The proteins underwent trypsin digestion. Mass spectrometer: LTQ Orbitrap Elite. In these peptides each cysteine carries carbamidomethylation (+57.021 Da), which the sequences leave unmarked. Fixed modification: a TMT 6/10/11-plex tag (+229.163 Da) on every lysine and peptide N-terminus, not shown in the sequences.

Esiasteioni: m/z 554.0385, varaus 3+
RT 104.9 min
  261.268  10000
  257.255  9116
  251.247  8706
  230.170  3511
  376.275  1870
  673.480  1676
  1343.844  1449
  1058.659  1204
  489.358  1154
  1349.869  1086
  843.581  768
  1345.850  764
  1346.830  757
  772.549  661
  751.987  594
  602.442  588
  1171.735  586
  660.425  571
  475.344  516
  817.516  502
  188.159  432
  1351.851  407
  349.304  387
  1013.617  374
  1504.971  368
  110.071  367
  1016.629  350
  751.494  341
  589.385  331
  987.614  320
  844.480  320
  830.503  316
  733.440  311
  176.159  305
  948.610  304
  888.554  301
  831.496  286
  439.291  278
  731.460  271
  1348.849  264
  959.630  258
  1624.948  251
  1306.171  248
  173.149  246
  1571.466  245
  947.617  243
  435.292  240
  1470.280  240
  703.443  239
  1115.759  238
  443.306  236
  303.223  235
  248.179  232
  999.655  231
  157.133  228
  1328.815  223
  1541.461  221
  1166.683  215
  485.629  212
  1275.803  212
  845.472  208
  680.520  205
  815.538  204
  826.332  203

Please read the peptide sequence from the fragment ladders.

The precursor's neutral mass is 1659.094 Da, given m/z 554.0385 and charge 3+.

Starting from water plus a proton (19.018), the y series reads from the C-terminus:
y1 376.275: +357.257 = K(+229.16)
y2 489.358: +113.083 = L/I
y3 602.442: +113.084 = L/I
y4 673.480: +71.038 = A
y5 772.549: +99.069 = V
y6 843.581: +71.032 = A
Mass difference, last y ion to MH+: 816.52 = a gap of unknown composition

b ladder (N-terminus first), start = proton (1.007):
b ion 817.516: +816.509 = a gap of unknown composition
b ion 888.554: +71.038 = A
b ion 987.614: +99.060 = V
b ion 1058.659: +71.045 = A
b ion 1171.735: +113.076 = L/I
Delta (MH+ - H2O - last b): 470.36 = a gap, perhaps K(+229.16) + L/I

These steps get as far as [gap 816.509]AVALLK, leaving the gaps open. L is written for L/I.

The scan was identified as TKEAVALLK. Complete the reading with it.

Gap 816.509 -> (+229.16)-TK(+229.16)E (816.511)
Peptide mass: 1659.090 Da (calculated).

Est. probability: 99%
Peak annotations: tag ion at 230.170, a1 at 303.223, y1 at 376.275, y2 at 489.358, y3 at 602.442, y4 at 673.480, y5 at 772.549, b3 at 817.516, y6 at 843.581, b4 at 888.554, a5 at 959.630, b5 at 987.614, b6 at 1058.659, b7 at 1171.735